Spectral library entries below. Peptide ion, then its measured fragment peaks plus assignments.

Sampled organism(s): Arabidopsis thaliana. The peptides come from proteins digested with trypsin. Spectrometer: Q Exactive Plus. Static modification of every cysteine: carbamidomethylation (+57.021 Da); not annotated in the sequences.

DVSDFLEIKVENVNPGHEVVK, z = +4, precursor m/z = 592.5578
mz = 102.055 | RelativeIntensity = 2 | id = E immonium
mz = 110.070 | RelativeIntensity = 2 | id = H immonium
mz = 120.080 | RelativeIntensity = 36 | id = F immonium
mz = 127.086 | RelativeIntensity = 8
mz = 129.102 | RelativeIntensity = 18 | id = y1-18
mz = 130.086 | RelativeIntensity = 5 | id = y1-17
mz = 131.081 | RelativeIntensity = 1
mz = 136.075 | RelativeIntensity = 6
mz = 141.100 | RelativeIntensity = 1
mz = 142.085 | RelativeIntensity = 8
mz = 143.117 | RelativeIntensity = 1
mz = 147.111 | RelativeIntensity = 9 | id = y1
mz = 157.059 | RelativeIntensity = 3
mz = 159.091 | RelativeIntensity = 1
mz = 169.097 | RelativeIntensity = 6
mz = 170.079 | RelativeIntensity = 2
mz = 171.149 | RelativeIntensity = 1
mz = 175.070 | RelativeIntensity = 3 | id = internal SD-28
mz = 175.119 | RelativeIntensity = 2
mz = 183.148 | RelativeIntensity = 3
mz = 186.123 | RelativeIntensity = 2 | id = internal NV-28
mz = 187.107 | RelativeIntensity = 100 | id = a2
mz = 197.126 | RelativeIntensity = 1
mz = 201.122 | RelativeIntensity = 2 | id = internal VE-28
mz = 203.064 | RelativeIntensity = 6 | id = internal SD
mz = 211.142 | RelativeIntensity = 2
mz = 214.116 | RelativeIntensity = 2 | id = internal NV
mz = 215.100 | RelativeIntensity = 15 | id = b2
mz = 215.133 | RelativeIntensity = 2
mz = 229.116 | RelativeIntensity = 2 | id = internal VE
mz = 233.164 | RelativeIntensity = 9 | id = internal FL-28
mz = 235.104 | RelativeIntensity = 3 | id = internal DF-28
mz = 240.131 | RelativeIntensity = 1
mz = 242.184 | RelativeIntensity = 2 | id = internal IK
mz = 243.131 | RelativeIntensity = 3 | id = internal LE
mz = 246.180 | RelativeIntensity = 3 | id = y2
mz = 260.195 | RelativeIntensity = 2
mz = 261.157 | RelativeIntensity = 5 | id = internal FL
mz = 263.101 | RelativeIntensity = 3 | id = internal DF
mz = 303.174 | RelativeIntensity = 2
mz = 350.130 | RelativeIntensity = 12 | id = internal SDF
mz = 355.067 | RelativeIntensity = 1
mz = 357.209 | RelativeIntensity = 1 | id = internal KVE
mz = 376.184 | RelativeIntensity = 1 | id = internal DFL
mz = 383.217 | RelativeIntensity = 8 | id = y7^2
mz = 390.199 | RelativeIntensity = 2 | id = internal FLE
mz = 421.181 | RelativeIntensity = 3 | id = internal PGHE
mz = 440.236 | RelativeIntensity = 2 | id = y8^2
mz = 454.222 | RelativeIntensity = 1
mz = 463.211 | RelativeIntensity = 2
mz = 474.286 | RelativeIntensity = 2 | id = y4
mz = 520.252 | RelativeIntensity = 5 | id = internal PGHEV
mz = 547.291 | RelativeIntensity = 2
mz = 561.323 | RelativeIntensity = 1
mz = 570.323 | RelativeIntensity = 2
mz = 586.310 | RelativeIntensity = 1
mz = 594.358 | RelativeIntensity = 2
mz = 611.359 | RelativeIntensity = 2 | id = y5
mz = 612.343 | RelativeIntensity = 1
mz = 619.314 | RelativeIntensity = 5 | id = internal PGHEVV
mz = 636.339 | RelativeIntensity = 1
mz = 668.367 | RelativeIntensity = 5 | id = y6
mz = 684.351 | RelativeIntensity = 1
mz = 690.364 | RelativeIntensity = 1
mz = 695.363 | RelativeIntensity = 1
mz = 705.349 | RelativeIntensity = 1
mz = 713.375 | RelativeIntensity = 2
mz = 724.886 | RelativeIntensity = 2 | id = y13^2
mz = 725.385 | RelativeIntensity = 3 | id = y13^2+i
mz = 747.407 | RelativeIntensity = 1 | id = y7-18
mz = 759.881 | RelativeIntensity = 2
mz = 765.422 | RelativeIntensity = 25 | id = y7
mz = 781.439 | RelativeIntensity = 2 | id = y14^2
mz = 788.447 | RelativeIntensity = 1
mz = 797.448 | RelativeIntensity = 1
mz = 819.401 | RelativeIntensity = 2
mz = 826.456 | RelativeIntensity = 1
mz = 836.947 | RelativeIntensity = 2 | id = y15-18^2
mz = 837.932 | RelativeIntensity = 1
mz = 845.951 | RelativeIntensity = 3 | id = y15^2
mz = 846.464 | RelativeIntensity = 2
mz = 862.428 | RelativeIntensity = 2 | id = y8-17
mz = 879.472 | RelativeIntensity = 6 | id = y8
mz = 890.429 | RelativeIntensity = 2
mz = 902.512 | RelativeIntensity = 2 | id = y16^2
mz = 902.993 | RelativeIntensity = 2
mz = 908.448 | RelativeIntensity = 1
mz = 926.504 | RelativeIntensity = 1
mz = 927.495 | RelativeIntensity = 1
mz = 932.503 | RelativeIntensity = 2
mz = 972.474 | RelativeIntensity = 4
mz = 973.503 | RelativeIntensity = 2
mz = 976.513 | RelativeIntensity = 1
mz = 1061.567 | RelativeIntensity = 2
mz = 1062.539 | RelativeIntensity = 1
mz = 1092.565 | RelativeIntensity = 1 | id = y10
mz = 1175.605 | RelativeIntensity = 3
mz = 1221.597 | RelativeIntensity = 2 | id = y11
mz = 1222.618 | RelativeIntensity = 1
mz = 1320.692 | RelativeIntensity = 1 | id = y12
Match confidence: 0.99

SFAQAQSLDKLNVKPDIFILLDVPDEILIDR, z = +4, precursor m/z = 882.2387
mz = 101.071 | RelativeIntensity = 3 | id = Q immonium
mz = 102.055 | RelativeIntensity = 4 | id = E immonium
mz = 116.071 | RelativeIntensity = 2
mz = 120.080 | RelativeIntensity = 40 | id = F immonium
mz = 129.103 | RelativeIntensity = 14
mz = 136.076 | RelativeIntensity = 11
mz = 143.118 | RelativeIntensity = 3
mz = 147.112 | RelativeIntensity = 7
mz = 159.092 | RelativeIntensity = 3
mz = 175.119 | RelativeIntensity = 23 | id = y1
mz = 183.149 | RelativeIntensity = 3
mz = 185.090 | RelativeIntensity = 3 | id = internal PD-28
mz = 187.108 | RelativeIntensity = 2
mz = 187.144 | RelativeIntensity = 8
mz = 199.180 | RelativeIntensity = 11 | id = internal IL-28
mz = 200.103 | RelativeIntensity = 6 | id = internal AQ
mz = 201.087 | RelativeIntensity = 3
mz = 201.122 | RelativeIntensity = 3 | id = internal SL
mz = 207.112 | RelativeIntensity = 12 | id = a2
mz = 211.143 | RelativeIntensity = 6
mz = 213.086 | RelativeIntensity = 8 | id = internal PD
mz = 213.160 | RelativeIntensity = 2
mz = 215.136 | RelativeIntensity = 10 | id = internal EI-28
mz = 216.098 | RelativeIntensity = 2 | id = internal QS
mz = 227.173 | RelativeIntensity = 8 | id = internal IL
mz = 228.134 | RelativeIntensity = 3 | id = internal LN
mz = 229.118 | RelativeIntensity = 4 | id = internal LD
mz = 235.105 | RelativeIntensity = 9 | id = b2
mz = 242.150 | RelativeIntensity = 2
mz = 243.132 | RelativeIntensity = 2 | id = internal EI
mz = 261.158 | RelativeIntensity = 2 | id = internal IF
mz = 288.117 | RelativeIntensity = 2
mz = 290.146 | RelativeIntensity = 3 | id = y2
mz = 298.176 | RelativeIntensity = 2
mz = 306.146 | RelativeIntensity = 3 | id = b3
mz = 314.171 | RelativeIntensity = 2
mz = 316.183 | RelativeIntensity = 3
mz = 323.171 | RelativeIntensity = 2
mz = 330.131 | RelativeIntensity = 3
mz = 342.130 | RelativeIntensity = 8 | id = internal PDE
mz = 342.202 | RelativeIntensity = 13 | id = internal LLD
mz = 344.180 | RelativeIntensity = 3
mz = 403.224 | RelativeIntensity = 7 | id = y3
mz = 405.206 | RelativeIntensity = 2
mz = 434.204 | RelativeIntensity = 3 | id = b4
mz = 454.260 | RelativeIntensity = 5 | id = internal KPDI
mz = 473.240 | RelativeIntensity = 6 | id = internal PDIF
mz = 485.759 | RelativeIntensity = 13 | id = y8^2
mz = 504.190 | RelativeIntensity = 3
mz = 505.234 | RelativeIntensity = 3 | id = b5
mz = 516.314 | RelativeIntensity = 7 | id = y4
mz = 534.252 | RelativeIntensity = 6
mz = 540.300 | RelativeIntensity = 2
mz = 586.326 | RelativeIntensity = 3
mz = 601.327 | RelativeIntensity = 8
mz = 617.276 | RelativeIntensity = 3
mz = 629.395 | RelativeIntensity = 9 | id = y5
mz = 633.292 | RelativeIntensity = 2 | id = b6
mz = 663.298 | RelativeIntensity = 7
mz = 678.310 | RelativeIntensity = 3
mz = 714.411 | RelativeIntensity = 13
mz = 715.427 | RelativeIntensity = 3
mz = 758.446 | RelativeIntensity = 11 | id = y6
mz = 759.434 | RelativeIntensity = 3
mz = 827.496 | RelativeIntensity = 3
mz = 857.460 | RelativeIntensity = 11
mz = 873.470 | RelativeIntensity = 10 | id = y7
mz = 877.402 | RelativeIntensity = 10
mz = 884.445 | RelativeIntensity = 3
mz = 908.503 | RelativeIntensity = 2
mz = 928.490 | RelativeIntensity = 7 | id = b17^2
mz = 970.525 | RelativeIntensity = 100 | id = y8
mz = 978.488 | RelativeIntensity = 3
mz = 1002.044 | RelativeIntensity = 7 | id = b18^2
mz = 1002.526 | RelativeIntensity = 8
mz = 1003.008 | RelativeIntensity = 3
mz = 1006.424 | RelativeIntensity = 20
mz = 1031.503 | RelativeIntensity = 3
mz = 1058.546 | RelativeIntensity = 8 | id = b10-18
mz = 1059.069 | RelativeIntensity = 6
mz = 1069.576 | RelativeIntensity = 7 | id = y9
mz = 1070.605 | RelativeIntensity = 6
mz = 1071.569 | RelativeIntensity = 2
mz = 1099.626 | RelativeIntensity = 2
mz = 1100.595 | RelativeIntensity = 3
mz = 1107.484 | RelativeIntensity = 3
mz = 1115.640 | RelativeIntensity = 2
mz = 1119.503 | RelativeIntensity = 10
mz = 1130.563 | RelativeIntensity = 2
mz = 1184.604 | RelativeIntensity = 13 | id = y10
mz = 1189.608 | RelativeIntensity = 3 | id = b11
mz = 1190.543 | RelativeIntensity = 3
mz = 1229.177 | RelativeIntensity = 3 | id = b22^2
mz = 1229.668 | RelativeIntensity = 9
mz = 1297.687 | RelativeIntensity = 7 | id = y11
mz = 1298.663 | RelativeIntensity = 3
mz = 1319.600 | RelativeIntensity = 2
mz = 1335.614 | RelativeIntensity = 3
mz = 1402.723 | RelativeIntensity = 11 | id = b13
mz = 2965.682 | RelativeIntensity = 2
Match confidence: 0.99